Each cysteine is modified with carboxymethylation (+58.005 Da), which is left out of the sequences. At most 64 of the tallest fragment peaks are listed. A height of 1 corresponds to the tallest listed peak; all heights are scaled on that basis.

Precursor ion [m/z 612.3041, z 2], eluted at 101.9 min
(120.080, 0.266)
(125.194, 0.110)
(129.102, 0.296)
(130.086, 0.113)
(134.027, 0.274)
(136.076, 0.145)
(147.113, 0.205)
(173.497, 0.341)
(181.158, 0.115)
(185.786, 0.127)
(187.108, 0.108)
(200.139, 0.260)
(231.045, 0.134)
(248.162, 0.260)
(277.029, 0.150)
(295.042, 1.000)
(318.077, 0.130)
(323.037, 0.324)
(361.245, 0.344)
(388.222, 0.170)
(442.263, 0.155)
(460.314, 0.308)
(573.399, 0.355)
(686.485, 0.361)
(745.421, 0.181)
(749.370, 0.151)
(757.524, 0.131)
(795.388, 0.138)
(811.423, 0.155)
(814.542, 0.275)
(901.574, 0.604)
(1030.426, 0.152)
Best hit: CCSGAIIVLTK (firm, 99%)
Modifications: only the fixed ones | Backbone bonds with an ion: 9 of 10 | Source protein: Pyruvate kinase PKM (PKM, P14618) | Protein's organism: Homo sapiens | Observed mass: 1222.594 Da | Stretches of unproven order: none
Fragment annotation:
y1-H2O 129.102
y1-NH3 130.086
a1 134.027
y1 147.113
y2 248.162
a2 295.042
b2 323.037
y3 361.245
y4 460.314
y5 573.399
y6 686.485
y7 757.524
y8 814.542
y9 901.574

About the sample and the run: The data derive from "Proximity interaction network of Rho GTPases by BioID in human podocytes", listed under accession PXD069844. Sampled organism(s): Homo sapiens. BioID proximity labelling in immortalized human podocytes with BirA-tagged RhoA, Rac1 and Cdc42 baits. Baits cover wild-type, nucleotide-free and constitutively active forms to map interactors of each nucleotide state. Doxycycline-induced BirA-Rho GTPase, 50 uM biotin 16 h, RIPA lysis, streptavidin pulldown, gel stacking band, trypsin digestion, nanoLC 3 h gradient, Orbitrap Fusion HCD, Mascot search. Sample conditions: material: immortalized podocytes, streptavidin pulldown. Proteins were cut into peptides with trypsin. Spectrometer: Orbitrap Fusion.